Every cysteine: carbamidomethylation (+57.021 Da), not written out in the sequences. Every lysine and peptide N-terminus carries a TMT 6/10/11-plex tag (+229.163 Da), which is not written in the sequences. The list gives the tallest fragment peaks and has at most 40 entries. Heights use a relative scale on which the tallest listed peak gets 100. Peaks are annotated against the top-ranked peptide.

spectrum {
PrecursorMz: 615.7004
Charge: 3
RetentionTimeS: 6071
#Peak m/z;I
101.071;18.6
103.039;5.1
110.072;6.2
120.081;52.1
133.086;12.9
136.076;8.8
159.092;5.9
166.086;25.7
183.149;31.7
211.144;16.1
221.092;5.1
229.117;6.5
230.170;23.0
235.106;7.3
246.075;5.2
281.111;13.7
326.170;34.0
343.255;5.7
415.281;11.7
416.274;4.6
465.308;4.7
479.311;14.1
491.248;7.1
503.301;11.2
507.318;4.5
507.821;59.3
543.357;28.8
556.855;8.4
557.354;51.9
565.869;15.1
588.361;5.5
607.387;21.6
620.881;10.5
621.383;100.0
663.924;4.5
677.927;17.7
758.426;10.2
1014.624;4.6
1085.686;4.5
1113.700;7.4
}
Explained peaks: y1 +F 166.086 | y2 +D 281.111 | y4 +PL 491.248 | b3²⁺ +KLE 415.281 | b4²⁺ +Q 479.311 | b5 +G 1014.624 | b5²⁺ 507.821 | b6 +V 1113.700 | b6²⁺ 557.354 | b7²⁺ +Q 621.383 | b8²⁺ +L 677.927 | int. LP-CO 183.149 | int. LP 211.144 | int. LD 229.117 | int. PLD 326.170 | immonium Q 101.071 | immonium F 120.081 | whole tag 230.170
Candidate: KLEQGVQLPLDF
Estimated probability: 0.99
Mods: only the fixed ones; Elemental formula: C80[13C]8H143N17[15N]2O23; Monoisotopic mass: 1844.0813 Da; Share of listed intensity explained: 72%; Cleavages seen: 8 of 11; Taxon: Equus caballus; Measured neutral mass: 1844.079 Da; Order taken from the database: K1-E3, P9-L10

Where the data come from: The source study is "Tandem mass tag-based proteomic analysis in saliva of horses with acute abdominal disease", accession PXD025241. Taxonomy: Equus caballus. Experimental condition: material: saliva; mixed conditions: acute abdominal disease and healthy horses with pooled internal standard. The protease used was trypsin. Acquired on Q Exactive Plus.